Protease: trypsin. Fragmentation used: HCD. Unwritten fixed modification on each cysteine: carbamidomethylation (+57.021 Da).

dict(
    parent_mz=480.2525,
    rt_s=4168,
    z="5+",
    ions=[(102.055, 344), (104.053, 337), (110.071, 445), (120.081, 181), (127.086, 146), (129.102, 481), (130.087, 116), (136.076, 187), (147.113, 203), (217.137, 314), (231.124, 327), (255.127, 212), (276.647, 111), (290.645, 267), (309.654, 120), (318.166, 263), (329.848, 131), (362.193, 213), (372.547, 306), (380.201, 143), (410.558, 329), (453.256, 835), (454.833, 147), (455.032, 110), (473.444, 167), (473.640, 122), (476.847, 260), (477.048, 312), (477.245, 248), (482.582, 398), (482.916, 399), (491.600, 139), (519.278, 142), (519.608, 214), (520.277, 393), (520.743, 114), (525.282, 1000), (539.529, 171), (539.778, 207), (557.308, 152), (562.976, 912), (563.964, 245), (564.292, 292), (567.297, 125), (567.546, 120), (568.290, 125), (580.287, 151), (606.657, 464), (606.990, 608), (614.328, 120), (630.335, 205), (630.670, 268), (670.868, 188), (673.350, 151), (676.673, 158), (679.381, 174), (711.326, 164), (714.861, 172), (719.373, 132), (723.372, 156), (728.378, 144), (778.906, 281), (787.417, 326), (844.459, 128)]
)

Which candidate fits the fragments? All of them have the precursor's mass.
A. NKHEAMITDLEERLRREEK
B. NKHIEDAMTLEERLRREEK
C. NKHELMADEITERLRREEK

A
The counts of b and y ions that match are 17 for A, 7 for B and 8 for C.

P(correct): 0.99
Fragment assignments:
m/z 525.28: y12^3
m/z 562.98: y13^3
m/z 453.26: y10^3
m/z 606.99: y14^3 iso1
m/z 129.10: y1-18
m/z 606.66: y14^3
m/z 110.07: immonium H
m/z 102.06: immonium E
m/z 104.05: immonium M
m/z 787.42: y12^2
m/z 477.05: precursor-17^5 iso1
m/z 372.55: y8^3
m/z 778.91: y12-17^2
m/z 630.67: y15^3 iso1
m/z 290.65: b5^2
m/z 476.85: precursor-17^5
m/z 477.25: precursor-17^5 iso2
m/z 362.19: b3-18
m/z 255.13: b4^2
m/z 630.34: y15^3
m/z 147.11: y1
m/z 670.87: y10-17^2
m/z 679.38: y10^2
m/z 711.33: b6
m/z 673.35: y16^3
m/z 580.29: b5
m/z 728.38: y11-17^2
m/z 380.20: b3
m/z 491.60: y11^3
m/z 614.33: y9-17^2
m/z 130.09: y1-17
m/z 520.74: b9^2